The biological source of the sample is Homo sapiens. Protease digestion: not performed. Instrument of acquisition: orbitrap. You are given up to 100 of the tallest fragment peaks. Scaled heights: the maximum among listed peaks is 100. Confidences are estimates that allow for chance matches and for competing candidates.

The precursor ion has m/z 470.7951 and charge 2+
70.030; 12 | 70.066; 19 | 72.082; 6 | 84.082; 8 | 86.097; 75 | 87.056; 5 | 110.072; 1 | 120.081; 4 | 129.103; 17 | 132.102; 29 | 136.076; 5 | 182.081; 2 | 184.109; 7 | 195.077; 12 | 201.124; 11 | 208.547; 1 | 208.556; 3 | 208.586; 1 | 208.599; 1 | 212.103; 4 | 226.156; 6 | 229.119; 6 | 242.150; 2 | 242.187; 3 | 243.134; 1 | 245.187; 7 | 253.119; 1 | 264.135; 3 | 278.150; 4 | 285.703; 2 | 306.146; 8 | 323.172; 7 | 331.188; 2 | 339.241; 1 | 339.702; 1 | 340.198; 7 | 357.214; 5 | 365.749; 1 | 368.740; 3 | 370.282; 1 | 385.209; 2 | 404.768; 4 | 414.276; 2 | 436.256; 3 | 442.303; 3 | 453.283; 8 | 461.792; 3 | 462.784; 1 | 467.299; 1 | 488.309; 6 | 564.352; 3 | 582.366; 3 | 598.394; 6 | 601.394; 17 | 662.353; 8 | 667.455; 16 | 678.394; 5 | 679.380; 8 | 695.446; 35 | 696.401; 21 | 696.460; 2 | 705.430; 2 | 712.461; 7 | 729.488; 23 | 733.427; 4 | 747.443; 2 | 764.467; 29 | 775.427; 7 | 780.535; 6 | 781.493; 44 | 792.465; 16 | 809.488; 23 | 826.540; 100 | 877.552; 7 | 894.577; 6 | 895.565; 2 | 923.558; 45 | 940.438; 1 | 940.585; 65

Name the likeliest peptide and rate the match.
NPKIKDIL (confidence 99%)

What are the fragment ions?
imm. P	70.066
imm. K-NH3	84.082
imm. L/I	86.097
a1+	87.056
y1+	132.102
a2+	184.109
b2-NH3+	195.077
internal DI-CO	201.124
b2+	212.103
internal PK	226.156
internal DI	229.119
internal KI	242.187
y2+	245.187
b3-NH3+	323.172
internal PKI	339.241
b6-H2O++	339.702
b3+	340.198
internal IKD	357.214
internal KIK	370.282
y7-H2O++	404.768
b4-NH3+	436.256
b4+	453.283
parent-H2O++	461.792
y4+	488.309
b5-NH3+	564.352
internal PKIKD	582.366
y5+	601.394
b6-H2O+	678.394
b6-NH3+	679.380
internal PKIKDI	695.446
b6+	696.401
y6-NH3+	712.461
y6+	729.488
a7+	781.493
b7-NH3+	792.465
b7+	809.488
y7+	826.540
parent+	940.585

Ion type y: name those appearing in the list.
y1, y2, y4, y5, y6 and y7.

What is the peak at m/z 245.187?
m/z: 245.187 | Ion: y2+ | Description: the last 2 residues (IL), charge 1+

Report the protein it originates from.
DNA-directed RNA polymerase II subunit RPB1 (POLR2A, P24928), residues 123 to 130.